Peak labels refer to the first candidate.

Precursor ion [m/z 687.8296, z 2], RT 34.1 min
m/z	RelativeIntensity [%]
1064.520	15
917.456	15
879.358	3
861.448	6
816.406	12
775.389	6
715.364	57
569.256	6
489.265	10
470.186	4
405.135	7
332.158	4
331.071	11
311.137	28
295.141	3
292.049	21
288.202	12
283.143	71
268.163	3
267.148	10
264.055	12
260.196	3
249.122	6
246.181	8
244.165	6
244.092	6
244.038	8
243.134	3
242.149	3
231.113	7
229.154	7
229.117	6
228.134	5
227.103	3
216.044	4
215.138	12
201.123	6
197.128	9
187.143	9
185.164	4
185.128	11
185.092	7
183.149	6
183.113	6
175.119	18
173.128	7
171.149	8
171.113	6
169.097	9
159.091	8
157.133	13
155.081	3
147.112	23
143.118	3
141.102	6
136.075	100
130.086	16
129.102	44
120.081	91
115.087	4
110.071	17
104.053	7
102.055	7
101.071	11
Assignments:
ion	m/z
Imm-E	102.055
Imm-F	120.081
y(1)-H2O	129.102
y(1)-NH3	130.086
Imm-Y	136.075
y(1)	147.112
internal-EV-CO	201.123
internal-PE	227.103
internal-EV	229.117
y(2)-NH3	229.154
internal-FT-H2O	231.113
internal-EGG	244.092
y(2)	246.181
internal-FT	249.122
internal-FF-CO	267.148
a(2)	283.143
internal-FF	295.141
b(2)	311.137
internal-PEGGE	470.186
y(5)	489.265
internal-PEGGEV	569.256
y(7)	715.364
y(8)	816.406
y(9)	917.456
y(10)	1064.520
ID: YFFTTPEGGEVK
Est. probability: 0.99
Close rivals: none
Chemical formula: C65H91N13O20
Monoisotopic mass: 1373.6503 Da
Precursor mass error: -4.1 ppm
Matched intensity: 65%
Precursor neutral mass: 1373.645 Da
Peptide ends: one end was not made by the enzyme

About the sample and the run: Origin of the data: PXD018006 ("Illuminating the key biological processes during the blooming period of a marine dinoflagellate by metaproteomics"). The sample comes from Prorocentrum donghaiense. Conditions of this sample: material: cells (field phytoplankton); setting: coastal sea, dinoflagellate bloom area; extract: tryptic peptides, high-pH reversed-phase fraction. Protease: trypsin. MS instrument: Q Exactive HF | fragmentation: HCD.